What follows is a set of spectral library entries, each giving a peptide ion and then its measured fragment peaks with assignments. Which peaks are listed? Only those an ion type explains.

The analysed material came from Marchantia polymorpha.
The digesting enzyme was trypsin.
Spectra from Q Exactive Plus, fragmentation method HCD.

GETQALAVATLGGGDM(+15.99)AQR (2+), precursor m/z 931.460
pico m/z 171.111, int. 137 [int. AV]
pico m/z 175.118, int. 269 [y(1)]
pico m/z 185.128, int. 121 [int. AL]
pico m/z 215.138, int. 118 [int. TL]
pico m/z 228.134, int. 119 [int. LGG]
pico m/z 230.114, int. 156 [int. TQ]
pico m/z 270.107, int. 133 [b(3)-18]
pico m/z 285.155, int. 130 [int. LGGG]
pico m/z 301.148, int. 114 [int. TQA]
pico m/z 487.215, int. 178 [b(5)]
pico m/z 600.297, int. 144 [b(6)]
pico m/z 653.322, int. 118 [b(7)-18]
pico m/z 671.329, int. 229 [b(7)]
pico m/z 743.339, int. 289 [y(8)-64]
pico m/z 750.315, int. 278 [y(7)]
pico m/z 770.400, int. 192 [b(8)]
pico m/z 807.339, int. 918 [y(8)]
pico m/z 841.432, int. 312 [b(9)]
pico m/z 920.419, int. 244 [y(9)]
pico m/z 1021.475, int. 511 [y(10)]
pico m/z 1092.514, int. 999 [y(11)]
pico m/z 1191.578, int. 555 [y(12)]
pico m/z 1198.609, int. 202 [y(13)-64]
pico m/z 1262.609, int. 690 [y(13)]
pico m/z 1375.698, int. 187 [y(14)]
Est. probability: 99%

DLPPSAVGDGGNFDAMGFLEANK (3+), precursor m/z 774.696
pico m/z 104.053, int. 327 [imm(M)]
pico m/z 120.080, int. 999 [imm(F)]
pico m/z 129.102, int. 190 [y(1)-18]
pico m/z 147.112, int. 125 [y(1)]
pico m/z 183.149, int. 91 [int. LP-28]
pico m/z 201.122, int. 593 [a(2)]
pico m/z 211.143, int. 59 [int. LP]
pico m/z 229.118, int. 201 [b(2)]
pico m/z 243.135, int. 58 [int. LE]
pico m/z 261.154, int. 255 [y(2)]
pico m/z 263.101, int. 190 [int. FD]
pico m/z 282.144, int. 65 [int. PPS]
pico m/z 326.170, int. 69 [b(3)]
pico m/z 332.191, int. 272 [y(3)]
pico m/z 334.137, int. 89 [int. FDA]
pico m/z 353.180, int. 130 [int. PPSA]
pico m/z 443.224, int. 60 [y(4)-18]
pico m/z 452.247, int. 337 [int. PPSAV]
pico m/z 455.226, int. 69 [y(8)^2]
pico m/z 461.234, int. 284 [y(4)]
pico m/z 574.318, int. 254 [y(5)]
pico m/z 581.289, int. 75 [b(6)]
pico m/z 680.360, int. 171 [b(7)]
pico m/z 721.386, int. 200 [y(6)]
pico m/z 778.406, int. 992 [y(7)]
pico m/z 980.482, int. 293 [y(9)]
pico m/z 1047.485, int. 166 [y(21)^2]
pico m/z 1080.488, int. 66 [b(12)]
pico m/z 1095.509, int. 287 [y(10)]
pico m/z 1413.631, int. 69 [b(15)]
Est. probability: 99%

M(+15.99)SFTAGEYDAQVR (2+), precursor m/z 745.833
pico m/z 101.071, int. 150 [imm(Q)]
pico m/z 120.081, int. 287 [imm(F)]
pico m/z 136.076, int. 98 [imm(Y)]
pico m/z 175.119, int. 369 [y(1)]
pico m/z 207.079, int. 142 [a(2)]
pico m/z 235.074, int. 654 [b(2)]
pico m/z 318.145, int. 138 [b(3)-64]
pico m/z 364.131, int. 103 [b(3)-18]
pico m/z 382.143, int. 330 [b(3)]
pico m/z 465.180, int. 182 [b(4)-18]
pico m/z 473.279, int. 244 [y(4)]
pico m/z 663.306, int. 92 [y(12)-18^2]
pico m/z 751.370, int. 283 [y(6)]
pico m/z 880.408, int. 148 [y(7)]
pico m/z 937.436, int. 999 [y(8)]
pico m/z 1008.475, int. 702 [y(9)]
pico m/z 1109.519, int. 748 [y(10)]
pico m/z 1256.602, int. 302 [y(11)]
pico m/z 1343.605, int. 116 [y(12)]
Est. probability: 99%

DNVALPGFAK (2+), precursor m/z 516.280
pico m/z 120.080, int. 59 [imm(F)]
pico m/z 129.102, int. 38 [y(1)-18]
pico m/z 143.117, int. 14 [int. VA-28]
pico m/z 147.112, int. 50 [y(1)]
pico m/z 155.081, int. 60 [int. PG]
pico m/z 157.133, int. 30 [int. AL-28]
pico m/z 171.113, int. 40 [int. VA]
pico m/z 185.128, int. 17 [int. AL]
pico m/z 186.123, int. 27 [int. NV-28]
pico m/z 202.082, int. 121 [a(2)]
pico m/z 212.066, int. 115 [b(2)-18]
pico m/z 213.050, int. 130 [b(2)-17]
pico m/z 214.117, int. 18 [int. NV]
pico m/z 218.149, int. 75 [y(2)]
pico m/z 230.077, int. 999 [b(2)]
pico m/z 260.149, int. 15 [y(5)^2]
pico m/z 301.149, int. 50 [a(3)]
pico m/z 302.149, int. 120 [int. PGF]
pico m/z 311.135, int. 27 [b(3)-18]
pico m/z 312.118, int. 69 [b(3)-17]
pico m/z 329.145, int. 198 [b(3)]
pico m/z 365.216, int. 56 [y(3)]
pico m/z 373.186, int. 156 [int. PGFA]
pico m/z 383.155, int. 92 [b(4)-17]
pico m/z 400.181, int. 78 [b(4)]
pico m/z 415.235, int. 18 [int. LPGF]
pico m/z 422.236, int. 53 [y(4)]
pico m/z 519.292, int. 910 [y(5)]
pico m/z 632.375, int. 277 [y(6)]
pico m/z 703.412, int. 428 [y(7)]
pico m/z 802.478, int. 139 [y(8)]
Est. probability: 99%

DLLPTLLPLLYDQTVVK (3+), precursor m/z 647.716
pico m/z 130.086, int. 52 [y(1)-17]
pico m/z 136.075, int. 287 [imm(Y)]
pico m/z 147.112, int. 126 [y(1)]
pico m/z 171.112, int. 74 [int. PT-28]
pico m/z 181.096, int. 158 [int. PT-18]
pico m/z 183.148, int. 114 [int. LP-28]
pico m/z 199.107, int. 123 [int. PT]
pico m/z 199.180, int. 168 [int. LL-28]
pico m/z 201.123, int. 999 [a(2)]
pico m/z 211.143, int. 173 [int. LP]
pico m/z 227.174, int. 89 [int. LL]
pico m/z 229.118, int. 898 [b(2)]
pico m/z 246.180, int. 105 [y(2)]
pico m/z 294.180, int. 469 [int. LPT-18]
pico m/z 312.190, int. 499 [int. LPT]
pico m/z 324.227, int. 76 [int. LLP]
pico m/z 342.199, int. 143 [b(3)]
pico m/z 345.250, int. 50 [y(3)]
pico m/z 425.273, int. 330 [int. LLPT]
pico m/z 446.295, int. 69 [y(4)]
pico m/z 522.326, int. 63 [int. PTLLP]
pico m/z 574.352, int. 138 [y(5)]
pico m/z 588.334, int. 90 [y(10)^2]
pico m/z 653.383, int. 104 [b(6)]
pico m/z 689.382, int. 260 [y(6)]
pico m/z 852.439, int. 439 [y(7)]
pico m/z 965.526, int. 199 [y(8)]
pico m/z 1175.663, int. 577 [y(10)]
Est. probability: 99%

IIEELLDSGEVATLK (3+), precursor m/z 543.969
pico m/z 102.055, int. 467 [imm(E)]
pico m/z 129.102, int. 576 [y(1)-18]
pico m/z 130.086, int. 314 [y(1)-17]
pico m/z 147.112, int. 705 [y(1)]
pico m/z 199.180, int. 986 [a(2)]
pico m/z 227.175, int. 609 [b(2)]
pico m/z 260.196, int. 462 [y(2)]
pico m/z 274.103, int. 128 [int. SGE]
pico m/z 300.154, int. 314 [int. EVA]
pico m/z 342.201, int. 197 [int. LLD]
pico m/z 354.165, int. 144 [int. IEE-18]
pico m/z 356.218, int. 377 [b(3)]
pico m/z 361.242, int. 330 [y(3)]
pico m/z 372.176, int. 582 [int. IEE]
pico m/z 432.281, int. 557 [y(4)]
pico m/z 457.264, int. 150 [a(4)]
pico m/z 485.260, int. 999 [b(4)]
pico m/z 531.348, int. 648 [y(5)]
pico m/z 570.347, int. 251 [a(5)]
pico m/z 598.346, int. 503 [b(5)]
pico m/z 660.389, int. 289 [y(6)]
pico m/z 717.413, int. 631 [y(7)]
pico m/z 804.447, int. 507 [y(8)]
pico m/z 919.470, int. 613 [y(9)]
Est. probability: 99%